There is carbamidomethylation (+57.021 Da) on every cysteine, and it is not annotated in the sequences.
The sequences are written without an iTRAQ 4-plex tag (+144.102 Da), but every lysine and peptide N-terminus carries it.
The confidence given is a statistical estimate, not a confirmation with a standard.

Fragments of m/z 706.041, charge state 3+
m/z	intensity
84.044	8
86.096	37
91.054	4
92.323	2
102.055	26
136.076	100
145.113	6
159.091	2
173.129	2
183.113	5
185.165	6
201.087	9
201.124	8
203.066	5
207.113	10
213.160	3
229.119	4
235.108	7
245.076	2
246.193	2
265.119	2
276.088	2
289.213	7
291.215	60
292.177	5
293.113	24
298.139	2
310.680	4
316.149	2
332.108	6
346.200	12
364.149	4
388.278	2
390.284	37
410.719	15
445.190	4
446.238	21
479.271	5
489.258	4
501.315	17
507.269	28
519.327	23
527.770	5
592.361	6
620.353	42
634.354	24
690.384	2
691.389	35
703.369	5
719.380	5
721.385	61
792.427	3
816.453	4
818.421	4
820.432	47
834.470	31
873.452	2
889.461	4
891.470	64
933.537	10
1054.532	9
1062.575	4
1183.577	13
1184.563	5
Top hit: FSQLAEAYEVLSDEVK - 99%
Modified residues: only the fixed ones; Formula: C90[13C]6H150N20[15N]2O31; Monoisotopic mass: 2115.0979 Da; Share of listed intensity explained: 88%; Cleavages seen: 14 of 15; Measured neutral mass: 2115.101 Da
Peak labels: {"y1 +K": 291.215, "y2 +V": 390.284, "y3 +E": 519.327, "y4 +D": 634.354, "y5 +S": 721.385, "y6 +L": 834.470, "y7 +V": 933.537, "y8 +E": 1062.575, "b1 +F": 292.177, "b3 +SQ": 507.269, "b4 +L": 620.353, "b5 +A": 691.389, "b6 +E": 820.432, "b7 +A": 891.470, "b8 +Y": 1054.532, "b9 +E": 1183.577, "y3-H2O": 501.315, "y5-H2O": 703.369, "y6-H2O": 816.453, "b3-H2O": 489.258, "b7-H2O": 873.452, "a3": 479.271, "a4": 592.361, "LS-CO internal": 173.129, "LS-H2O internal": 183.113, "VL-CO internal": 185.165, "AE internal": 201.087, "LS internal": 201.124, "SD internal": 203.066, "AY-CO internal": 207.113, "VL internal": 213.160, "EV internal": 229.119, "AY internal": 235.108, "DE internal": 245.076, "YE-CO internal": 265.119, "YE internal": 293.113, "LSD-H2O internal": 298.139, "LSD internal": 316.149, "SDE internal": 332.108, "EAY internal": 364.149, "LSDE internal": 445.190, "immonium E-H2O": 84.044, "immonium L/I": 86.096, "immonium E": 102.055, "immonium Y": 136.076}

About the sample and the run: Experimental condition: organism: Helicobacter pylori. Digested with trypsin.